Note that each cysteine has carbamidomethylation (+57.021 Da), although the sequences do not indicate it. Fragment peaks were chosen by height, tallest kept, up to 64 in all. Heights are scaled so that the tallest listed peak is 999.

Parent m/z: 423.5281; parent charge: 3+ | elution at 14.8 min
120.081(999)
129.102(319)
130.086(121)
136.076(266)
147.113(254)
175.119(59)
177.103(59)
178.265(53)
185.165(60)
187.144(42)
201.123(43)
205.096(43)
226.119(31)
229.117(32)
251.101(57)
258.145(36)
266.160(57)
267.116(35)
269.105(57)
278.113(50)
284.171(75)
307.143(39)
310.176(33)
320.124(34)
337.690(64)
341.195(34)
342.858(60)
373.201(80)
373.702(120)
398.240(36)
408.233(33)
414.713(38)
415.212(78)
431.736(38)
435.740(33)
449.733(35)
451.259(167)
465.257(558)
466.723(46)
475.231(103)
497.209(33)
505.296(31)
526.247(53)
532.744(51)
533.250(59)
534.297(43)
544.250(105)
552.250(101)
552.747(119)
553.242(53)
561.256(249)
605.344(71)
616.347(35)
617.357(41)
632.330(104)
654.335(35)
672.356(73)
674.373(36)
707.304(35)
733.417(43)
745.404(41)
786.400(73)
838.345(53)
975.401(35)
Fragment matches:
* 120.081 = F immonium
* 129.102 = y_1-H2O
* 136.076 = Y immonium
* 147.113 = y_1
* 561.256 = y_9 2+
* 130.086 = y_1-NH3
* 552.747 = y_9-NH3 2+
* 544.250 = y_4
* 475.231 = y_7 2+
* 552.250 = y_9-H2O 2+
* 415.212 = y_3
* 284.171 = y_2
* 672.356 = y_5
* 177.103 = a_2
* 533.250 = y_8 2+ iso1
* 266.160 = y_2-H2O
* 269.105 = internal MH
* 526.247 = y_4-H2O
* 532.744 = y_8 2+
* 278.113 = internal YN
* 466.723 = y_7-NH3 2+
* 205.096 = b_2
* 258.145 = internal KE
* 654.335 = y_5-H2O
* 320.124 = b_3
Candidates, best first:
1) FGDYNKEMHK (very high, 99%)
PTMs: none
Elemental formula: C56H81N15O17S
Precursor mass error: -2.4 ppm
Intensity explained: 58%
Backbone bonds with an ion: 8 of 9

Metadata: This sample is of Mus musculus origin. Experimental condition: material: kidney; time: adult; extract: 80S ribosome (monosome) proteins. Proteolysis was carried out with trypsin. Measured on Orbitrap Fusion Lumos (HCD).